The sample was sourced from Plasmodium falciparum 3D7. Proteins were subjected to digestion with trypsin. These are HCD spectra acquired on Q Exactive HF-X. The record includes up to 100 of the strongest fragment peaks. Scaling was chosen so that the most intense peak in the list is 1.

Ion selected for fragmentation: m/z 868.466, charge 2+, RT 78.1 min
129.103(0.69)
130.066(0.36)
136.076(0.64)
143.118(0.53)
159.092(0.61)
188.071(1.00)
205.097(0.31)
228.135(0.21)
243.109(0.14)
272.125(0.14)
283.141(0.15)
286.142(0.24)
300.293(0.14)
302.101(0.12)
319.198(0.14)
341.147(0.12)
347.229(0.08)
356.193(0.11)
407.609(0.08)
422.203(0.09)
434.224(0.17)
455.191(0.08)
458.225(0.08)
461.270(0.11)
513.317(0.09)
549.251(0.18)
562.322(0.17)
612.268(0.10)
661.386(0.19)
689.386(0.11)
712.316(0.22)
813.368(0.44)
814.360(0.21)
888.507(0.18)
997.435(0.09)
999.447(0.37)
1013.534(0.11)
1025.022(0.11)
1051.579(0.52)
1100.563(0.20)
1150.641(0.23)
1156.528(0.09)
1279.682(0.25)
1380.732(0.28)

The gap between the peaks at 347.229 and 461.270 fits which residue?
Gap: 114.041 | Match: asparagine (N) | Residue mass: 114.043

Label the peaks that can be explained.
347.229 y(3) +SLK, 461.270 y(4) +N, 562.322 y(5) +T, 661.386 y(6) +V, 888.507 y(8) +NL, 1051.579 y(9) +Y, 1150.641 y(10) +V, 1279.682 y(11) +E, 1380.732 y(12) +T, 228.135 b(2) +IN, 356.193 b(3) +Q, 129.103 y(1)-H2O, 458.225 QTEV internal, 136.076 imm Y

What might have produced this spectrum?
INQTEVYNLVTNSLK
Probability correct: 0.99